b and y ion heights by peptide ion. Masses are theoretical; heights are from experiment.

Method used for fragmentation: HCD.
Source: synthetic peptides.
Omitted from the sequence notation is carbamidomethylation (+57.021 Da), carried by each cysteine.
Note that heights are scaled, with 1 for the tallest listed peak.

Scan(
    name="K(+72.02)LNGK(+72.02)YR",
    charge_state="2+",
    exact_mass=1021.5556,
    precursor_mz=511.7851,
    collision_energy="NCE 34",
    mzs=[175.119, 298.164, 314.207, 355.185, 411.727, 538.298, 595.320, 709.363, 822.447],
    intensities=[0.21, 0.01, 0.03, 0.01, 0.01, 0.06, 0.41, 1.00, 0.92],
    label=["y1", "y4++", "b2", "y5++", "y6++", "y3", "y4", "y5", "y6"]
)

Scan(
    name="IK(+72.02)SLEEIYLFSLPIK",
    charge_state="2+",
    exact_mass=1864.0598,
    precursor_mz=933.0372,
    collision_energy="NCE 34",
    mzs=[147.113, 260.197, 314.207, 357.250, 401.239, 443.250, 470.334, 514.324, 557.366, 643.366, 704.434, 772.409, 817.518, 885.493, 980.582, 1048.556, 1093.666, 1222.708, 1351.751, 1464.835, 1551.867],
    intensities=[0.21, 0.07, 0.81, 1.00, 0.60, 0.04, 0.22, 0.03, 0.28, 0.03, 0.28, 0.06, 0.19, 0.06, 0.33, 0.04, 0.19, 0.21, 0.20, 0.13, 0.42],
    label=["y1", "y2", "b2", "y3", "b3", "b7++", "y4", "b4", "y5", "b5", "y6", "b6", "y7", "b7", "y8", "b8", "y9", "y10", "y11", "y12", "y13"]
)

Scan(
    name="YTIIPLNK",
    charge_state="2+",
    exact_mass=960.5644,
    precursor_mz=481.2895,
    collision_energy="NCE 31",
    mzs=[147.113, 236.150, 261.156, 265.118, 292.692, 349.234, 374.240, 378.202, 399.758, 471.293, 491.286, 584.377, 697.461, 798.508],
    intensities=[0.04, 0.02, 0.22, 0.22, 0.01, 0.01, 0.03, 0.05, 0.01, 1.00, 0.01, 0.30, 0.24, 0.14],
    label=["y1", "y4++", "y2", "b2", "y5++", "y6++", "y3", "b3", "y7++", "y4", "b4", "y5", "y6", "y7"]
)

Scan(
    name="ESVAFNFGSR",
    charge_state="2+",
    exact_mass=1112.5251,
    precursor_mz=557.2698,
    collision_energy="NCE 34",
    mzs=[175.119, 217.082, 316.150, 319.172, 466.241, 580.284, 727.352, 798.389, 897.458],
    intensities=[1.00, 0.15, 0.08, 0.10, 0.21, 0.48, 0.72, 0.81, 0.18],
    label=["y1", "b2", "b3", "y3", "y4", "y5", "y6", "y7", "y8"]
)